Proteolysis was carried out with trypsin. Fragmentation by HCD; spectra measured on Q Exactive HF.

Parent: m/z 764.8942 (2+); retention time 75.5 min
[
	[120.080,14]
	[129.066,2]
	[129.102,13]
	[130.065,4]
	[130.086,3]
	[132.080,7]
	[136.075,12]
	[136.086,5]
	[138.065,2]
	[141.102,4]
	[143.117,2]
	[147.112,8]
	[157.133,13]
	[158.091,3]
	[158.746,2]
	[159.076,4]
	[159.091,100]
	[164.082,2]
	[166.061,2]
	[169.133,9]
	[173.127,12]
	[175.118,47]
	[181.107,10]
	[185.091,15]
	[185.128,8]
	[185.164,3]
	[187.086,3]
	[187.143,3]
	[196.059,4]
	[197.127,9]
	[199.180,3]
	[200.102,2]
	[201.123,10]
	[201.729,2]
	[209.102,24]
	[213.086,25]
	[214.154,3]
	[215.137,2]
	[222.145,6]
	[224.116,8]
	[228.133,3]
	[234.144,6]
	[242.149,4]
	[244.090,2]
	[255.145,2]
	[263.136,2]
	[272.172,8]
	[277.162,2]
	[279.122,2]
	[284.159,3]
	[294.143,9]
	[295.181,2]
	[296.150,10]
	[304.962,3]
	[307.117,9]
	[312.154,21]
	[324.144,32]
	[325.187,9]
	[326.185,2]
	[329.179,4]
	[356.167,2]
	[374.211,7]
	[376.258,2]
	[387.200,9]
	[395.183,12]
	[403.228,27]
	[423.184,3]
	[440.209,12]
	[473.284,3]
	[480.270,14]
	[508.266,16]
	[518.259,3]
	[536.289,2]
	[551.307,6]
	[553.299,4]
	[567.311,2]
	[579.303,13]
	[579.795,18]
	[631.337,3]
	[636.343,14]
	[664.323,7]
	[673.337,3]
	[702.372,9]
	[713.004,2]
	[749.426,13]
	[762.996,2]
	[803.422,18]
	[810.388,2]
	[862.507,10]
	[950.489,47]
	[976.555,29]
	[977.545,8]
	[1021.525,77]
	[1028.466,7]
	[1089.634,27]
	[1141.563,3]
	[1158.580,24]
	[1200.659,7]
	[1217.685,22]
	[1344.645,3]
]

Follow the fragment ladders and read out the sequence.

The uncharged mass of the precursor at m/z 764.8942 (2+) is 1527.774 Da.

y fragments, read from the C-terminus, starting with one water and one proton (19.018):
y1 175.118: +156.100 = R
y3 403.228: +228.110 = a gap that fits D + L/I, or E + V, or M + P (order open)
y4 518.259: +115.031 = D
y5 631.337: +113.078 = L/I
y6 702.372: +71.035 = A
y7 803.422: +101.050 = T
y8 950.489: +147.067 = F
y9 1021.525: +71.036 = A
y10 1158.580: +137.055 = H
MH+ exceeds the last y ion by 370.20, corresponding to a gap that this step does not resolve

b-ion ladder, read starting at the N-terminus, from a single proton (1.007):
b2 185.128: +184.121 = a gap that fits A + L/I (order open)
b4 508.266: +323.138 = a gap that fits H + W (order open)
b5 579.303: +71.037 = A

The complement of y 1158.580 lies 186.08 from b 185.128: W

What the steps support is {184.121}WHAFTALD{228.110}R; they leave the rest open. L stands for leucine or isoleucine, which have the same mass.

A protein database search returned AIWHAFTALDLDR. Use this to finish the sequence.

AI accounts for the 184.121 gap (calc. 184.121).
LD accounts for the 228.110 gap (calc. 228.111).
Whole peptide: calculated 1527.783 Da, measured 1527.774.

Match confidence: very strong, 99%
Assignments: 175.118 is y1, 403.228 is y3, 518.259 is y4, 631.337 is y5, 702.372 is y6, 803.422 is y7, 950.489 is y8, 1021.525 is y9, 1158.580 is y10, 579.795 is y10++, 185.128 is b2, 508.266 is b4, 579.303 is b5, 158.091 is y1-NH3, 1141.563 is y10-NH3, 664.323 is y11-NH3++, 157.133 is a2, 480.270 is a4, 551.307 is a5, 181.107 is internal HA-CO, 209.102 is internal HA, 296.150 is internal WH-CO, 324.144 is internal WH, 356.167 is internal HAF, 395.183 is internal WHA, 120.080 is imm F, 159.091 is imm W
Apparently also in the isolation window: DPVQLNLLYVQAR/2 at m/z 764.92, with 213.086 is b2, 312.154 is b3, 374.211 is y3, 440.209 is b4, 553.299 is b5, 636.343 is y5, 749.426 is y6, 862.507 is y7, 976.555 is y8, 1089.634 is y9, 1217.685 is y10